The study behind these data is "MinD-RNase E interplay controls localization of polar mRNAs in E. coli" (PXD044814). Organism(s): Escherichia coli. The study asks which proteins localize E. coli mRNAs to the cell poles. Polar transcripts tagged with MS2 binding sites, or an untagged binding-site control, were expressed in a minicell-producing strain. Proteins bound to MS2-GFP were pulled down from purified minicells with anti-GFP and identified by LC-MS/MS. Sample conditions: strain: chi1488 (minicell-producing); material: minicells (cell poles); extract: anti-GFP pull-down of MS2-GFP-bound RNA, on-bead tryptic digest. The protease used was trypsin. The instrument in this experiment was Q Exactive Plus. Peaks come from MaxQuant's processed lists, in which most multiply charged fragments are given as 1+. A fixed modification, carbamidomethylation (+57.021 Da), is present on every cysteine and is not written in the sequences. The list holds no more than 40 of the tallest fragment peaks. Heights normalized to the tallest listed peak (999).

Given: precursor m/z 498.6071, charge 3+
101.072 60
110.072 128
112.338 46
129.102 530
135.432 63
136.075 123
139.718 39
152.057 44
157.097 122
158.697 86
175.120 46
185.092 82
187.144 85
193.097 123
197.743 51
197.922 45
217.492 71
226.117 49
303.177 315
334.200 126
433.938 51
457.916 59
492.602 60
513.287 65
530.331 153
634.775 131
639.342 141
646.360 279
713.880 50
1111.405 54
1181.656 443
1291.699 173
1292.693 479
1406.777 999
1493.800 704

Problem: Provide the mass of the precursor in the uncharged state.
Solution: Subtract 1.00728 from the m/z and multiply the result by 3: 1492.799 Da.

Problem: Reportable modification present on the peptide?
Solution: Modifications to report: none.

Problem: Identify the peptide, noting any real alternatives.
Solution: {"SPQGVKTEHEILR": "99%"}

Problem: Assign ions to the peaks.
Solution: 101.072 imm Q, 110.072 imm H, 157.097 a2, 175.120 y1, 185.092 b2, 226.117 int(PQ), 334.200 y5^2+, 492.602 parent-H2O^3+, 513.287 y8^2+, 530.331 y4, 646.360 y11-H2O^2+, 1181.656 y10, 1291.699 y11-H2O, 1292.693 y11-NH3, 1406.777 y12, 1493.800 parent

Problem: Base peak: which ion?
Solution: The signal at m/z 1406.777 is annotated y12: the last 12 residues (PQGVKTEHEILR), charge 1+.